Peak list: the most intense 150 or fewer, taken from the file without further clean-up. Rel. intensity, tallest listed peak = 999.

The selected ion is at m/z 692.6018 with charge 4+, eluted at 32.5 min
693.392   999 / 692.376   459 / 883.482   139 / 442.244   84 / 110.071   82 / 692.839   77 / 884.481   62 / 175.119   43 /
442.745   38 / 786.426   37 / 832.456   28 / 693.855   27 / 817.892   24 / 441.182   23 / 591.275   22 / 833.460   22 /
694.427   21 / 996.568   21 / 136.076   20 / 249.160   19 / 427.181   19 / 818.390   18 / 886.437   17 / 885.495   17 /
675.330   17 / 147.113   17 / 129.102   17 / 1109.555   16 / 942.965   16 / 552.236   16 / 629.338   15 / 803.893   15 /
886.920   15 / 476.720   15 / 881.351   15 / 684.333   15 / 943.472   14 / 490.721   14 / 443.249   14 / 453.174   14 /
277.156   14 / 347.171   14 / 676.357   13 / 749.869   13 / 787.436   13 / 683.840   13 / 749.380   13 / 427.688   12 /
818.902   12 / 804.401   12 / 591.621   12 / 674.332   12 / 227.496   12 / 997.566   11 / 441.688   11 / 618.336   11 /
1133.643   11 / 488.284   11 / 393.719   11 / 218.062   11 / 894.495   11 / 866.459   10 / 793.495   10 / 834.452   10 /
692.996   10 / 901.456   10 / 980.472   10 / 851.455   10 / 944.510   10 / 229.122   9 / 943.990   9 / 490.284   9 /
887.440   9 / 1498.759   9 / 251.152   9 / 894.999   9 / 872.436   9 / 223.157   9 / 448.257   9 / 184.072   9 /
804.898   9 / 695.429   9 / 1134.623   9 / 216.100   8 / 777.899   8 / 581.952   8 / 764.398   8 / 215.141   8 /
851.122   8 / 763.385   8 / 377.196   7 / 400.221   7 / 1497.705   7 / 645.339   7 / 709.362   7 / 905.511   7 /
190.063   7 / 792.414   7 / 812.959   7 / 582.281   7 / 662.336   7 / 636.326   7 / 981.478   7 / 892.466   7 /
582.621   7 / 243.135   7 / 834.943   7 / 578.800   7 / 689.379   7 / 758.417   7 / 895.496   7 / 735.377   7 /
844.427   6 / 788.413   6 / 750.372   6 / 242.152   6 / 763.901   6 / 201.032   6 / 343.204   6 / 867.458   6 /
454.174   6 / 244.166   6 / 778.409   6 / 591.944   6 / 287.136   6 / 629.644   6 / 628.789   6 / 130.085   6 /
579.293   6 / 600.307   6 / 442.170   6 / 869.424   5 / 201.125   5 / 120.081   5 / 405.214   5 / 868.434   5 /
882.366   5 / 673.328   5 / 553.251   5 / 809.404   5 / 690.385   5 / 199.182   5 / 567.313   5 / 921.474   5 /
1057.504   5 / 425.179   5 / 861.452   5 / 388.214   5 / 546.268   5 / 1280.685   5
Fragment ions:
175.119: y1 +R
377.196: y3 +AM
490.284: y4 +L
618.336: y5 +Q
689.379: y6 +A
786.426: y7 +P
393.719: y7^2
883.482: y8 +P
442.244: y8^2
996.568: y9 +L
1133.643: y10 +H
567.313: y10^2
812.959: y14^2
894.495: y15^2 +Y
218.062: b2 +GC[Carbamidomethyl]
881.351: b8
441.182: b8^2
490.721: b9^2 +V
628.789: b11^2 +YL
1497.705: b13 +QL
817.892: b14^2 +H
886.437: b15^2 +H
591.275: b15^3
942.965: b16^2 +L
866.459: y8-17
190.063: a2
223.157: int(LH-28)
242.152: int(LQ)
249.160: int(YL-28)
251.152: int(LH)
277.156: int(YL)
405.214: int(YLQ)
110.071: imm(H)
136.076: imm(Y)
442.745: y8^2 M+1
443.249: y8^2 M+2
690.385: y6 M+1
787.436: y7 M+1
818.390: b14^2 M+1
867.458: y8-17 M+1
884.481: y8 M+1
894.999: y15^2 M+1
895.496: y15^2 M+2
943.472: b16^2 M+1
997.566: y9 M+1
First choice: GC[Carbamidomethyl]GPEKDHVYLQLHHLPPAQLAMR
Estimated confidence: 99%
Share of listed intensity explained: 27%
Backbone bonds with an ion: 15 of 23
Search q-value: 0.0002
Organism: Bos taurus
Order taken from the database: G1-C2, G3-H8, Q12-L13, A22-M23

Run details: Biological source: Bos taurus. Protease used: trypsin. Mass spectrometer Q Exactive HF, fragmentation HCD.